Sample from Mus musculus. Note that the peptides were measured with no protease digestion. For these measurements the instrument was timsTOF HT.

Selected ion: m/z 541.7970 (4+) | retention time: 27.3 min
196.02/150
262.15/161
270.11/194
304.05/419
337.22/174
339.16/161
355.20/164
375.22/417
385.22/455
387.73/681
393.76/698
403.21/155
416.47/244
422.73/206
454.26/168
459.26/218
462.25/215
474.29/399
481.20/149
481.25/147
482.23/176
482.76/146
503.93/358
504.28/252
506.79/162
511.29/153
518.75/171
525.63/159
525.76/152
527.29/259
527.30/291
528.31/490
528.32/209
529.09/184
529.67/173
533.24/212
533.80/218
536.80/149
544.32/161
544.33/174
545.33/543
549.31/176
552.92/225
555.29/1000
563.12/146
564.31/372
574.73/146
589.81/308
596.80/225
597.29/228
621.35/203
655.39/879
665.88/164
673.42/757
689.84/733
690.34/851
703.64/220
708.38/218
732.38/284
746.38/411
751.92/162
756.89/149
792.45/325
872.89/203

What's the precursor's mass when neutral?
(m/z − 1.00728) × 4 = 2163.159 Da.

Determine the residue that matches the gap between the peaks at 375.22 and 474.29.
Here the gap is 99.07, a match for valine (V) with its residue mass of 99.07.

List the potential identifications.
RLDAAKHMWPGDIKAVLDK (confident)

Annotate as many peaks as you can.
ion	m/z
int PGD	270.11
y6++	337.22
y3+	375.22
b3+	385.22
b7-H2O++	387.73
y7++	393.76
b8++	462.25
y4+	474.29
y13+++	503.93
int PGDIK	511.29
b5+	527.29
y10++	528.31
y5+	545.33
b9++	555.29
b15+++	564.31
y11++	621.35
b6+	655.39
y6+	673.42
b12++	689.84
b12++ 13C	690.34
b13++	746.38
b7+	792.45

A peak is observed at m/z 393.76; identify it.
That peak, m/z 393.76, is y7++: the last 7 residues (IKAVLDK), charge 2+.

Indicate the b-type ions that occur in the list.
b3, b5, b6, b7, b8, b9, b12, b13 and b15.